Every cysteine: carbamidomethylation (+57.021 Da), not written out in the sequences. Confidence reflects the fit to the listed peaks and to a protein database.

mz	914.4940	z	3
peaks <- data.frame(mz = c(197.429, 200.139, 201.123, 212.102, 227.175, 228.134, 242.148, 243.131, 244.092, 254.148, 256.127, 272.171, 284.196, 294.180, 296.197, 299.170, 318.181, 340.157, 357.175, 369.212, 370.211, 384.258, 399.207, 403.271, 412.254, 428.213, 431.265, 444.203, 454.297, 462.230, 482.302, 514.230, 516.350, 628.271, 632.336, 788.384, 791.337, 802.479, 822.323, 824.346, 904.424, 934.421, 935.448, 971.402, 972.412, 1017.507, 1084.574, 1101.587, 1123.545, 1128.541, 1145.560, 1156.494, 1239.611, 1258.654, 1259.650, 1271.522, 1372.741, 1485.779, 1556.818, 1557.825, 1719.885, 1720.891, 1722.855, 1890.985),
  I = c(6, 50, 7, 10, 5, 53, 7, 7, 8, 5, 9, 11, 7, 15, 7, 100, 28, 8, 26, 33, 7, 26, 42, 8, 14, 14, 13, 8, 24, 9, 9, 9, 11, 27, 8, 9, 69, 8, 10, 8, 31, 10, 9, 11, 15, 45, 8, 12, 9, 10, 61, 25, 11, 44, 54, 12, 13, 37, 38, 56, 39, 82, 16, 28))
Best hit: AINIEPTLGIYANLIQLIYNDHSR (99%)
Calculated monoisotopic mass: 2740.4548 Da
Error: +2.0 ppm
Cleavages seen: 13 of 23
Order taken from the database: A1-N3, E5-I10, N13-L14, H22-R24
Fragment assignments: 200.14 internal IN-28; 227.18 internal LI; 228.13 internal IN; 242.15 internal IQ; 243.13 internal IE; 284.20 internal LGI; 299.17 b3; 357.18 internal NIE; 369.21 internal PTLG; 384.26 a4; 399.21 y3; 412.25 b4; 444.20 y7-17^2; 462.23 internal IYAN; 514.23 y4; 628.27 y5; 791.34 y6; 904.42 y7; 1017.51 y8; 1128.54 y9-17; 1145.56 y9; 1258.65 y10; 1259.65 y10 M+1; 1485.78 y12; 1556.82 y13; 1557.83 y13 M+1; 1719.89 y14

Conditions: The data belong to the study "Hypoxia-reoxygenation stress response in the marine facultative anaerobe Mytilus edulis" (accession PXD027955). Sampled organism(s): Mytilus edulis. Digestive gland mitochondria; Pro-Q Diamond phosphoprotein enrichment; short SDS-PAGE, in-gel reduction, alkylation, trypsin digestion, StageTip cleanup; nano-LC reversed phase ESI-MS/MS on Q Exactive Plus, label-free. Sample details: material: digestive gland mitochondria; extract: phosphoprotein enrichment; treatment: normoxic control. The proteins were cleaved with trypsin.